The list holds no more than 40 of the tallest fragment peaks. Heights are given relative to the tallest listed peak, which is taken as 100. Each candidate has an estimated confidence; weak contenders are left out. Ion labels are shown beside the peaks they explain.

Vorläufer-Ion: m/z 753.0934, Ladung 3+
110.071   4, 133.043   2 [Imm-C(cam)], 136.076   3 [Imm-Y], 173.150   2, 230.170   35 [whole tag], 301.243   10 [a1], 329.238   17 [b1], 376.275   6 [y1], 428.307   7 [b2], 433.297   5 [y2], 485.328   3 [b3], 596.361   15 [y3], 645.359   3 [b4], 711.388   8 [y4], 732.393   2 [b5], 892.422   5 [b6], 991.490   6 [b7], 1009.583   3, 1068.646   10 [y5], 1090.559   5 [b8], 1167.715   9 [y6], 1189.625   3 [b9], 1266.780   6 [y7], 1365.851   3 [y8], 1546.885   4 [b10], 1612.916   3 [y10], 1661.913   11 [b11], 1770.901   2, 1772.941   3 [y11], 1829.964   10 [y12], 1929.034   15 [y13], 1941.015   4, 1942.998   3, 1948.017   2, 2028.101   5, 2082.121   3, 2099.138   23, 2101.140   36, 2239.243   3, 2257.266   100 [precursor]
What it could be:
- [TMT6plex]-VVGC[Carbamidomethyl]SC[Carbamidomethyl]VVVK[TMT6plex]DYGK[TMT6plex]	confident
Molecular formula: C91[13C]12H172N21[15N]3O27S2 | Theoretical neutral mass: 2256.2579 Da | Mass error: +0.2 ppm | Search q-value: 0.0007 | Protein match: Small ribosomal subunit protein eS12 (RPS12, P25398) | Residues: 103-116 | Organism: Homo sapiens | Residues whose order the peaks leave open: none

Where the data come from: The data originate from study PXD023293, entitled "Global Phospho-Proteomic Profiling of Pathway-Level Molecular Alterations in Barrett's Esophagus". Origin (species): Homo sapiens. Experimental condition: material: esophageal biopsy; multiplexed: Barrett's esophagus, paired adjacent normal and non-Barrett's control biopsies. Protease for the digest: trypsin. The mass spectrometer was Q Exactive HF-X. Multiply charged fragments may be listed at their singly charged m/z, since the data were charge-deconvoluted.